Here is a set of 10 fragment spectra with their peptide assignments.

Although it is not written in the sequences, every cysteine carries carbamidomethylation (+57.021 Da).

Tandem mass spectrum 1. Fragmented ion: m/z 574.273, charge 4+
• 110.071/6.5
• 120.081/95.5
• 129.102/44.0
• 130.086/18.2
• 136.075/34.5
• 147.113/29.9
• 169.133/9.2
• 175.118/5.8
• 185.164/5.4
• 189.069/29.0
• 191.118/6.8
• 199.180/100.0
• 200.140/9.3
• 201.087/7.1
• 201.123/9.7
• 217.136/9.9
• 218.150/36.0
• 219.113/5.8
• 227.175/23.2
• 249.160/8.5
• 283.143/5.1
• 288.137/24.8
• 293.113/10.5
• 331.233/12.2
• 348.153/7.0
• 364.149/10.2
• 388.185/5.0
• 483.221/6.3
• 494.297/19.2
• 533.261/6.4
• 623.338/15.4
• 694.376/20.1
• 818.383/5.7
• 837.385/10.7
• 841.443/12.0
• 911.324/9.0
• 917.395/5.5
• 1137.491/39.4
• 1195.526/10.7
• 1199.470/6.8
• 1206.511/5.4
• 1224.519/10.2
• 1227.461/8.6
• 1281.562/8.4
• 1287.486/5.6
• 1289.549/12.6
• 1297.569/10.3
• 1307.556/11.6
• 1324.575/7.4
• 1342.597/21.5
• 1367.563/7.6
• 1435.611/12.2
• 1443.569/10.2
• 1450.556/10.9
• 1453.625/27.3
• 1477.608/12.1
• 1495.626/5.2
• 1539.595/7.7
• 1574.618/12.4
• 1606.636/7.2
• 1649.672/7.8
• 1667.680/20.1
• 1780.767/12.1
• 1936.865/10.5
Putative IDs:
  LIMGVIGDQGDSTQFAEYIAK + a calcium ion in place of two protons (+37.947 Da) (site open), probability 0.90
From protein: Proteasome subunit beta (LOC118281880, A0A2H1VJ26)
Location: 47-67
Taxon: Spodoptera frugiperda
Fragment annotation: y1 at 147.113, y2 at 218.150, y3 at 331.233, y4 at 494.297, y5 at 623.338, y6 at 694.376, y7 at 841.443, y13 at 1495.626, y15 at 1667.680, y16 at 1780.767, y18 at 1936.865, b2 at 227.175, b11 at 1137.491, b12 at 1224.519, b14 at 1453.625, y1-18 at 129.102, y1-17 at 130.086, y2-18 at 200.140, y2-17 at 201.123, y15-18 at 1649.672, b12-18 at 1206.511, b13-18 at 1307.556, b14-18 at 1435.611, a2 at 199.180, internal MG at 189.069, internal FA-28 at 191.118, internal AE at 201.087, internal FA at 219.113, internal MGV at 288.137, internal EY at 293.113, internal FAE at 348.153, internal AEY at 364.149, F immonium at 120.081, Y immonium at 136.075

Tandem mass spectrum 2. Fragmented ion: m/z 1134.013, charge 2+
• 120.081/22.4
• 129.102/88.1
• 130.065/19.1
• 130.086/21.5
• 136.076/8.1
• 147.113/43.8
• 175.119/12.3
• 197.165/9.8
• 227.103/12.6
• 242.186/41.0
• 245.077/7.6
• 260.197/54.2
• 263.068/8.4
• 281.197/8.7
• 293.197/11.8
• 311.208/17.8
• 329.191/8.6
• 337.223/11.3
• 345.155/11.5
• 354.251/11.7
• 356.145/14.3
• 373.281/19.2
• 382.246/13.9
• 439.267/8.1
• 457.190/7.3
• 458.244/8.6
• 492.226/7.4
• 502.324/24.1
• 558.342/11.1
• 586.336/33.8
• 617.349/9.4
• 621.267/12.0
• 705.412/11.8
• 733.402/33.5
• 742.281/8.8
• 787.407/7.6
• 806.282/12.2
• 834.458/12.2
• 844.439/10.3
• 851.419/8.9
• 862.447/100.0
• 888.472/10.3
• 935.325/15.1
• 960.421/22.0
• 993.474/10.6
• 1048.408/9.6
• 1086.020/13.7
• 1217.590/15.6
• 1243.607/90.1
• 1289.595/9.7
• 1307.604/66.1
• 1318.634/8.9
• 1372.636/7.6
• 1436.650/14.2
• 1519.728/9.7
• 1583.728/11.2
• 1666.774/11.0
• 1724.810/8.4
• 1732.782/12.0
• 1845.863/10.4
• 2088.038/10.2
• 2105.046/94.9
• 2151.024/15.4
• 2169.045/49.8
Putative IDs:
  KIS(+79.97)AGFFEPEETSM(+15.99)DEILK, probability 0.95
Formula: C97H152N21O37PS
Stretches of unproven order: K1-I2, S3-F6, P9-T12, S13-M14
Fragment annotation: y1 at 147.113, y2 at 260.197, y3 at 373.281, y4 at 502.324, y5 at 617.349, y7 at 851.419, y11 at 1307.604, y12 at 1436.650, y13 at 1583.728, b2 at 242.186, b8 at 960.421, y1-18 at 129.102, y1-17 at 130.086, y8-64 at 888.472, y11-64 at 1243.607, y11-18 at 1289.595, b3-98 at 311.208, b4-98 at 382.246, b5-98 at 439.267, b6-98 at 586.336, b7-98 at 733.402, b8-98 at 862.447, b11-98 at 1217.590, b12-98 at 1318.634, internal EP at 227.103, internal DE at 245.077, internal M(+15.99)D at 263.068, internal EPE at 356.145, internal PEET at 457.190, F immonium at 120.081

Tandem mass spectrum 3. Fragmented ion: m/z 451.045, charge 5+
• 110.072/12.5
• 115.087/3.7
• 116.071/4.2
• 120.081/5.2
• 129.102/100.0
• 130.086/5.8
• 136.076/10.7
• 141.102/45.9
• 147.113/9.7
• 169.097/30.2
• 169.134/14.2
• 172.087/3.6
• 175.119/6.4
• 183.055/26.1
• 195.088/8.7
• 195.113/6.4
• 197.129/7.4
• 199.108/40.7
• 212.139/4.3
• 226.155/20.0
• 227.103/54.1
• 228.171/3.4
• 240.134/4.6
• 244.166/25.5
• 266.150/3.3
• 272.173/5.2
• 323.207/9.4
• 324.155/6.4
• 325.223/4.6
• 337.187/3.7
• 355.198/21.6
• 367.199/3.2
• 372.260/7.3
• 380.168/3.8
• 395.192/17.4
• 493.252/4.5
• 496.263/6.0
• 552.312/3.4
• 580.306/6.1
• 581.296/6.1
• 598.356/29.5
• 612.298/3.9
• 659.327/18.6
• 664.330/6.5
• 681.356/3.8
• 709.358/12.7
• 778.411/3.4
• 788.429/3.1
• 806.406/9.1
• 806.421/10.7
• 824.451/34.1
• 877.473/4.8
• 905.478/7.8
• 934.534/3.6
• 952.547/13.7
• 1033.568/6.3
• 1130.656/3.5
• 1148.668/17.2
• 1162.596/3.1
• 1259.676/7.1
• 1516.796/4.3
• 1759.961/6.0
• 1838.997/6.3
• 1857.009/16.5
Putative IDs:
  PAPEPPKQEEPVKPEPEKPK, probability 0.99
Formula: C102H163N25O32
Stretches of unproven order: P1-A2, P6-E10, P11-V12, P14-E15, P16-E17
Fragment annotation: y1 at 147.113, y2 at 244.166, y3 at 372.260, y5 at 598.356, y7 at 824.451, y8 at 952.547, y10 at 1148.668, y15 at 1759.961, y16 at 1857.009, b2 at 169.097, b3 at 266.150, b4 at 395.192, y1-18 at 129.102, y1-17 at 130.086, y2-18 at 226.155, y6-18(2+) at 355.198, y8-18 at 934.534, y10-18 at 1130.656, y13-18 at 1516.796, y16-18 at 1838.997, a2 at 141.102, a4 at 367.199, internal PPK at 323.207, internal PEP at 324.155, internal PVK at 325.223, internal PPKQE at 580.306, internal PEPEK at 581.296, internal PKQEE at 612.298

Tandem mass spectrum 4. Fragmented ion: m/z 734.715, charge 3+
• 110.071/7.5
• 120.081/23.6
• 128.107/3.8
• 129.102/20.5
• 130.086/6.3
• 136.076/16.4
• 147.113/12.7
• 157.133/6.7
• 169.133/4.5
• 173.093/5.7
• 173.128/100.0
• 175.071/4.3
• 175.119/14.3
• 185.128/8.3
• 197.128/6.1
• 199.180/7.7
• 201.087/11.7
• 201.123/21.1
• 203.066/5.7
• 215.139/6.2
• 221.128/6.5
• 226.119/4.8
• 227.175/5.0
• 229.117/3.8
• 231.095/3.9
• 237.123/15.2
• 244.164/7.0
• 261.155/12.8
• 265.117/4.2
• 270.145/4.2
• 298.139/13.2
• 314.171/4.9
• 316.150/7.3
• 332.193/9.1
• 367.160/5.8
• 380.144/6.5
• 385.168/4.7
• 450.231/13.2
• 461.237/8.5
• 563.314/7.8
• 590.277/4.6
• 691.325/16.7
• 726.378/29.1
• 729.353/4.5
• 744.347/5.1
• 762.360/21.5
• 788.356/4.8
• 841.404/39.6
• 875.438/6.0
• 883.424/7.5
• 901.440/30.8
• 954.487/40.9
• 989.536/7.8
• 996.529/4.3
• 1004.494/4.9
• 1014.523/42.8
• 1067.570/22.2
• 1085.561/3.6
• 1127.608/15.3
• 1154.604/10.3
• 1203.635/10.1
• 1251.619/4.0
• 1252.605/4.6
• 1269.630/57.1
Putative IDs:
  LLSDHYTALIAELATEEANK, probability 0.99
Formula: C97H156N24O34
Peptide ends: one end was not made by the enzyme
Stretches of unproven order: S3-Y6, T7-A8
Fragment annotation: y1 at 147.113, y2 at 261.155, y3 at 332.193, y4 at 461.237, y5 at 590.277, y6 at 691.325, y7 at 762.360, y8 at 875.438, y9 at 1004.494, b2 at 227.175, b6 at 729.353, b8 at 901.440, b9 at 1014.523, b10 at 1127.608, y1-18 at 129.102, y1-17 at 130.086, y7-18 at 744.347, b8-18 at 883.424, a2 at 199.180, internal LSD-18 at 298.139, internal IAE at 314.171, internal LSD at 316.150, H immonium at 110.071, Y immonium at 136.076

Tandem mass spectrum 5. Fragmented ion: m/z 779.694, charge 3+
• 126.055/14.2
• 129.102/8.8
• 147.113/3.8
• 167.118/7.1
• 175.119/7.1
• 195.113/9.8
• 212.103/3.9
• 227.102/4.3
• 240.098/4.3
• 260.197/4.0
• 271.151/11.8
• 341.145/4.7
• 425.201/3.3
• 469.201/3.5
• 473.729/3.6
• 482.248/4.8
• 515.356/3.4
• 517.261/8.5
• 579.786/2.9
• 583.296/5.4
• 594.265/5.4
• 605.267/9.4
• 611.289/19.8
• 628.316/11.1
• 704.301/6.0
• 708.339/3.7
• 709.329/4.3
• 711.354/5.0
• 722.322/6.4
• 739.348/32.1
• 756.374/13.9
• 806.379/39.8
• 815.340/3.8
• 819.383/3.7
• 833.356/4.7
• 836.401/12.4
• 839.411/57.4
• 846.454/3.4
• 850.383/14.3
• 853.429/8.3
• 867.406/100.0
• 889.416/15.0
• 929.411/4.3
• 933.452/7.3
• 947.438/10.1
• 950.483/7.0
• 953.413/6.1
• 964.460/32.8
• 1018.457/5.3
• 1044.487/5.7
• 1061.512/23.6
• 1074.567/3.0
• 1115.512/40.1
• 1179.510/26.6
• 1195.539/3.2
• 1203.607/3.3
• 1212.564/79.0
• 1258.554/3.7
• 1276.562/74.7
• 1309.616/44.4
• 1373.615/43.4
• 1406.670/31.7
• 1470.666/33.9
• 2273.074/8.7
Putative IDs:
  GGRPNEQQPPPPEM(+15.99)PSW(+31.99)TQR, probability 0.85
Formula: C98H149N31O34S
Stretches of unproven order: G1-R3, P4-N5, S16-Q19
Fragment annotation: y1 at 175.119, y5 at 709.329, y6 at 806.379, y7 at 953.413, y9 at 1179.510, y10 at 1276.562, y11 at 1373.615, y12 at 1470.666, b3 at 271.151, b5 at 482.248, b6 at 611.289, b7 at 739.348, b8 at 867.406, b9 at 964.460, b10 at 1061.512, b11(2+) at 579.786, b12(2+) at 628.316, y4-17 at 605.267, y7-64 at 889.416, y8-64 at 1018.457, y9-64 at 1115.512, y10-64 at 1212.564, y10-18 at 1258.554, y11-64 at 1309.616, y12-64 at 1406.670, b6-17 at 594.265, b7-17 at 722.322, b8-17 at 850.383, b8-18(2+) at 425.201, b9-17 at 947.438, b9-18(2+) at 473.729, b10-17 at 1044.487, a6 at 583.296, a7 at 711.354, a8 at 839.411, internal PP-28 at 167.118, internal PP at 195.113, internal PN at 212.103, internal PE at 227.102, internal PNE at 341.145, internal PNEQ at 469.201

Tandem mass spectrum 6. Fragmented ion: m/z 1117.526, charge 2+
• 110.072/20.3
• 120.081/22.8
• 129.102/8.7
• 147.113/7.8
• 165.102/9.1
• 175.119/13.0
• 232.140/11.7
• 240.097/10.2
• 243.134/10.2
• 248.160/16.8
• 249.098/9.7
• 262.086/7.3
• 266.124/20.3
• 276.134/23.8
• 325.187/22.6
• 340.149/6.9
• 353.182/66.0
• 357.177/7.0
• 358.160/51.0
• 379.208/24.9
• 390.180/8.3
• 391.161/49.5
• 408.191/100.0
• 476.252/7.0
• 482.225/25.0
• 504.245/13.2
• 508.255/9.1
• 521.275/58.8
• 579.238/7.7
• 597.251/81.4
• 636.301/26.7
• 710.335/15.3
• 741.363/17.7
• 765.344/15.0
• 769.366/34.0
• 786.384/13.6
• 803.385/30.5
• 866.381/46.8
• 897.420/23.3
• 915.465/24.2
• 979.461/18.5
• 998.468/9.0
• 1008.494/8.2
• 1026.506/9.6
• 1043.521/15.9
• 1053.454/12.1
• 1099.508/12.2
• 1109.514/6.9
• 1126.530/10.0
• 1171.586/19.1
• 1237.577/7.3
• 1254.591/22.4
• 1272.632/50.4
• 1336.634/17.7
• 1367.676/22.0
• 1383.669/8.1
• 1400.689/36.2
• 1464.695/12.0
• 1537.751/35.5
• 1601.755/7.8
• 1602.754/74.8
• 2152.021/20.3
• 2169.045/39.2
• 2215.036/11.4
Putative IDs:
  FQDLQHQTQQLPNM(+15.99)EFGR picked at isotope +1, probability 0.98
Formula: C96H145N29O31S
From protein: peptidylprolyl isomerase (LOC118265865, A0A2H1V350)
Location: 300-317
Taxon: Spodoptera frugiperda
Stretches of unproven order: F1-Q2, P12-M14
Fragment annotation: y1 at 175.119, y2 at 232.140, y3 at 379.208, y4 at 508.255, y7 at 866.381, y8 at 979.461, y11 at 1336.634, y13 at 1601.755, b2 at 276.134, b3 at 391.161, b4 at 504.245, b6 at 769.366, b7 at 897.420, b8 at 998.468, b9 at 1126.530, b10 at 1254.591, b11 at 1367.676, y8-64 at 915.465, y9-64 at 1043.521, y10-64 at 1171.586, y11-64 at 1272.632, y12-64 at 1400.689, y13-64 at 1537.751, b9-17 at 1109.514, a4 at 476.252, a6 at 741.363, internal LPN at 325.187, internal QDL at 357.177, H immonium at 110.072, F immonium at 120.081, y13 iso1 at 1602.754

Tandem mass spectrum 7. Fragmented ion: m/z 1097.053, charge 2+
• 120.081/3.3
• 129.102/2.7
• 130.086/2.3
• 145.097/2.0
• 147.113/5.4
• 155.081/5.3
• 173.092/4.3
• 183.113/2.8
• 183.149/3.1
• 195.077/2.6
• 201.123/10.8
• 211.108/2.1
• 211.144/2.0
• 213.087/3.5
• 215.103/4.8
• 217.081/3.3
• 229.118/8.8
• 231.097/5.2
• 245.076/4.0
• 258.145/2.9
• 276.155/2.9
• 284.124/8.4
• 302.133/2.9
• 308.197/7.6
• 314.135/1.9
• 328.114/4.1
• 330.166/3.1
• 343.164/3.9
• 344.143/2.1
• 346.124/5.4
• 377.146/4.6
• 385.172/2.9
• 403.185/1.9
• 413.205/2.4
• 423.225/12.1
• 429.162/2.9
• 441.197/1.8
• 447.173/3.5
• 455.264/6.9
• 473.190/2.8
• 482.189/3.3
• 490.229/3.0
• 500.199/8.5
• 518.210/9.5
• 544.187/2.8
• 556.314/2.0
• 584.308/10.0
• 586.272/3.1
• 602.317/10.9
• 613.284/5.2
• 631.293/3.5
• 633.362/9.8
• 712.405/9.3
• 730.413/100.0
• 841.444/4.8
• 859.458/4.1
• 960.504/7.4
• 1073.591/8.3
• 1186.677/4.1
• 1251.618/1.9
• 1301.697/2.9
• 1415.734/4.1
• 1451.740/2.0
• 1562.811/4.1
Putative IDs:
  ATETDIFNDILTEPPIFEK, probability 0.99
Formula: C100H153N21O34
Stretches of unproven order: A1-T2, P15-I16
Fragment annotation: y1 at 147.113, y2 at 276.155, y3 at 423.225, y5 at 633.362, y6 at 730.413, y7 at 859.458, y8 at 960.504, y9 at 1073.591, y10 at 1186.677, y11 at 1301.697, y12 at 1415.734, y13 at 1562.811, b2 at 173.092, b3 at 302.133, b4 at 403.185, b5 at 518.210, b6 at 631.293, y1-18 at 129.102, y1-17 at 130.086, y2-18 at 258.145, y6-18 at 712.405, y7-18 at 841.444, b2-18 at 155.081, b3-18 at 284.124, b4-18 at 385.172, b5-18 at 500.199, b6-18 at 613.284, a2 at 145.097, internal PI-28 at 183.149, internal DI-28 at 201.123, internal PI at 211.144, internal TE-18 at 213.087, internal TD at 217.081, internal DI at 229.118, internal TE at 231.097, internal PPI at 308.197, internal ETD-18 at 328.114, internal TDI at 330.166, internal NDI at 343.164, internal ETD at 346.124, internal FND at 377.146, internal TETD at 447.173, internal PPIF at 455.264, internal DIFN at 490.229, internal PPIFE at 584.308, F immonium at 120.081

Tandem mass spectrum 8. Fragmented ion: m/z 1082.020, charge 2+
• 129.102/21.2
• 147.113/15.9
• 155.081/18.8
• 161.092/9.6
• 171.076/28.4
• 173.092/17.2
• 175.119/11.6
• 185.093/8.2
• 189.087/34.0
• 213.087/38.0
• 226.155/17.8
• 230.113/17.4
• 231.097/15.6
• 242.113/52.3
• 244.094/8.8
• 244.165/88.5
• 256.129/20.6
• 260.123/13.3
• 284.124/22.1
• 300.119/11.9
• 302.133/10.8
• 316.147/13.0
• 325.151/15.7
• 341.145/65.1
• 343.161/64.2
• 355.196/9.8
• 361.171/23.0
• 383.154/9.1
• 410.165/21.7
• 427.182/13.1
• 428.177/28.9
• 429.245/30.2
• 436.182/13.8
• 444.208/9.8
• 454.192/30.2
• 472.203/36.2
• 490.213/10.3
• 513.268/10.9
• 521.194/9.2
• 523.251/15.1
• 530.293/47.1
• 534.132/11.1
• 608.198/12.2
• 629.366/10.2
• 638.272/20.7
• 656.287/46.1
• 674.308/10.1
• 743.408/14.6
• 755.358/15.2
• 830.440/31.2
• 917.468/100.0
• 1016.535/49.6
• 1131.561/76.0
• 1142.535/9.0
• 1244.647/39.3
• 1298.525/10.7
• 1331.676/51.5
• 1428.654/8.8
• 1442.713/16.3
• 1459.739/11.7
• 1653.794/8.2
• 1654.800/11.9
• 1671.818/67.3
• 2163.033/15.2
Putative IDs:
  STATEPDQSLDVSSNVTGQPK picked at isotope +2, probability 0.99
Formula: C88H145N25O38
Stretches of unproven order: S1-T2, P6-D7, G18-Q19
Fragment annotation: y1 at 147.113, y2 at 244.165, y4 at 429.245, y5 at 530.293, y6 at 629.366, y7 at 743.408, y8 at 830.440, y9 at 917.468, y10 at 1016.535, y11 at 1131.561, y12 at 1244.647, y13 at 1331.676, y14 at 1459.739, y16 at 1671.818, b2 at 189.087, b3 at 260.123, b4 at 361.171, b5 at 490.213, y1-18 at 129.102, y2-18 at 226.155, y3-17 at 355.196, y5-17 at 513.268, y14-17 at 1442.713, y16-18 at 1653.794, y16-17 at 1654.800, b2-18 at 171.076, b3-18 at 242.113, b4-18 at 343.161, b5-18 at 472.203, a2 at 161.092, internal TA-18 at 155.081, internal TA at 173.092, internal PD-28 at 185.093, internal PD at 213.087, internal TE at 231.097, internal DQ at 244.094, internal ATE-18 at 284.124, internal ATE at 302.133, internal SLD at 316.147, internal PDQ at 341.145, internal PDQS at 428.177, internal DQSL at 444.208, internal PDQSLD at 656.287

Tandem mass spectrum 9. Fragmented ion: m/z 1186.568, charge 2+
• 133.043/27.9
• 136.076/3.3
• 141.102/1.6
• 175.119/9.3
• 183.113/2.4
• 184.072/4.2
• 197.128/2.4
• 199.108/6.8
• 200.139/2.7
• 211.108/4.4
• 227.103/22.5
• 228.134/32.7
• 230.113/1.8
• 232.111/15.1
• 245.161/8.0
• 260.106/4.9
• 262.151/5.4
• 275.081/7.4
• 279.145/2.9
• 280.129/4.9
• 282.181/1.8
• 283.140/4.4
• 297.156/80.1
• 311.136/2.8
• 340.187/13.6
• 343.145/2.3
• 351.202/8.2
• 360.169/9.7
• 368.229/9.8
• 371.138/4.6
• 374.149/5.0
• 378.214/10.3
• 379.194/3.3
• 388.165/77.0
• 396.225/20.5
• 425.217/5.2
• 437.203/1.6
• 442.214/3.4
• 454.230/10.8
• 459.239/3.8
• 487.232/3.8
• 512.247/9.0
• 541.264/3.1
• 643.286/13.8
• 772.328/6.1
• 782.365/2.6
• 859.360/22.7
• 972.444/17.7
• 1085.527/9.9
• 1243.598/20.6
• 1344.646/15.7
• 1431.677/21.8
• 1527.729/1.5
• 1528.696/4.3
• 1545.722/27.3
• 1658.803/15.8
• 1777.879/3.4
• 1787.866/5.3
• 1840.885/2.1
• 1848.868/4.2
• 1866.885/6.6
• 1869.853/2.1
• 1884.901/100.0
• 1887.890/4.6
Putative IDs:
  LNCVPELNSTGTLLSEMSYSR picked at isotope +1, probability 0.99
Formula: C99H163N27O36S2
From protein: Rac GTPase-activating protein 1 (LOC118269484, A0A9R0EK64)
Location: 147-167
Taxon: Spodoptera frugiperda
Stretches of unproven order: L1-N2, P5-E6, G11-T12
Fragment annotation: y1 at 175.119, y2 at 262.151, y3 at 425.217, y4 at 512.247, y5 at 643.286, y6 at 772.328, y7 at 859.360, y8 at 972.444, y9 at 1085.527, y11 at 1243.598, y12 at 1344.646, y13 at 1431.677, y14 at 1545.722, y15 at 1658.803, y17 at 1884.901, b2 at 228.134, b3 at 388.165, b4 at 487.232, y14-17 at 1528.696, y17-18 at 1866.885, b2-17 at 211.108, b3-17 at 371.138, a2 at 200.139, a3 at 360.169, a4 at 459.239, internal VP at 197.128, internal PE-28 at 199.108, internal PE at 227.103, internal CV-28 at 232.111, internal CV at 260.106, internal NC at 275.081, internal PEL at 340.187, internal NCV at 374.149, internal PELN at 454.230, internal PELNS at 541.264, C(cam) immonium at 133.043, Y immonium at 136.076

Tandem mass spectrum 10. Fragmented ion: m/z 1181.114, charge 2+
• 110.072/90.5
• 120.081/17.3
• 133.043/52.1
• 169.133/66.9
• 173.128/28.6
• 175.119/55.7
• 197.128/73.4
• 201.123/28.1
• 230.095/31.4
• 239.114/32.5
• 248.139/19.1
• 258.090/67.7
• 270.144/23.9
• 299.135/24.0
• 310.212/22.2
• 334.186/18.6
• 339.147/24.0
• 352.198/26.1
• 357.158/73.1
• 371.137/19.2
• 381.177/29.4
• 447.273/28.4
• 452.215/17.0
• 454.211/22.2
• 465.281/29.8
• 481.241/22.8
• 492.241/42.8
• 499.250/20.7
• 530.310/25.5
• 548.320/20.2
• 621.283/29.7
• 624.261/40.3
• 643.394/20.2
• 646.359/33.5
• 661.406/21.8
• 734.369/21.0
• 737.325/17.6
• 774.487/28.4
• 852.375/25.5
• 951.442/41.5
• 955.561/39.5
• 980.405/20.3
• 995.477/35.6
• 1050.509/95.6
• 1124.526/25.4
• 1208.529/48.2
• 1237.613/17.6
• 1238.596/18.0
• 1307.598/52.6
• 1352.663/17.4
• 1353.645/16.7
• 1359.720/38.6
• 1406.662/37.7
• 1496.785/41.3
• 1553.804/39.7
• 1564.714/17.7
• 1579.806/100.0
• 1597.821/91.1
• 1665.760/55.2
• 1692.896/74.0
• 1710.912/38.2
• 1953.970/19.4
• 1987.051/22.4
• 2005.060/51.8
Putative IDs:
  VPCPPGEAGDVEVVPVLHTLIY, probability 0.90
Formula: C108H169N25O32S
From protein: Exosome RNA helicase MTR4 (LOC126911517, A0A2H1V9T2)
Location: 704-725
Taxon: Spodoptera frugiperda
Peptide ends: one end was not made by the enzyme
Stretches of unproven order: V1-P2, P5-E7, A8-D10, V11-E12, P15-L17, H18-T19, L20-Y22
Fragment annotation: y5 at 646.359, y8 at 955.561, y19 at 2005.060, b2 at 197.128, b3 at 357.158, b4 at 454.211, b7 at 737.325, b10 at 980.405, b12 at 1208.529, b13 at 1307.598, b14 at 1406.662, b19 at 1953.970, y19-18 at 1987.051, b3-18 at 339.147, a2 at 169.133, internal PVL at 310.212, internal LHT-18 at 334.186, internal LHT at 352.198, internal PPGE at 381.177, internal PVLH at 447.273, internal PPGEA at 452.215, internal LHTL at 465.281, internal PVLHT at 548.320, internal PVLHTL at 661.406, H immonium at 110.072, C(cam) immonium at 133.043

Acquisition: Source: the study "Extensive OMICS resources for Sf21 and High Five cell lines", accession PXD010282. Species listed for the study: Spodoptera frugiperda and Trichoplusia ni. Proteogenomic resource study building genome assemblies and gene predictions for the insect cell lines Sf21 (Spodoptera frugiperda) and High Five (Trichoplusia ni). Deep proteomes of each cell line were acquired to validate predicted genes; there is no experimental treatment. The protease here was trypsin. Peaks come from MaxQuant's processed lists, in which most multiply charged fragments are given as 1+.